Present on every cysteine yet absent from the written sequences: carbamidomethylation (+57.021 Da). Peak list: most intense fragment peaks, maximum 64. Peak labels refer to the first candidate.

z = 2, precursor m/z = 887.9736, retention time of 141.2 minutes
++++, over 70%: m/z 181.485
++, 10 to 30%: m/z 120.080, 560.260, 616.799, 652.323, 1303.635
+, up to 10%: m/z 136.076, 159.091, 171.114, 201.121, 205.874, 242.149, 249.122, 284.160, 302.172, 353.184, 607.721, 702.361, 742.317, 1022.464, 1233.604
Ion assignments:
201.121,b2
302.172,b3
1022.464,b10
1303.635,b13
284.160,b3-H2O
120.080,imm(F)
Putative IDs:
1) SITFLCGDAGPLAVAAVL, toss-up
Neutral mass: 1773.933 Da

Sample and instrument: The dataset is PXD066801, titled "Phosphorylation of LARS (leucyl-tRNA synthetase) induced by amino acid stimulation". Sample: Homo sapiens. Conditions of this sample: strain: HEK293T; material: cells; genotype: overexpression of FLAG-tagged LARS; extract: anti-FLAG affinity purification, in-gel digest of LARS band. Proteins were digested with trypsin. The instrument used was Orbitrap Eclipse.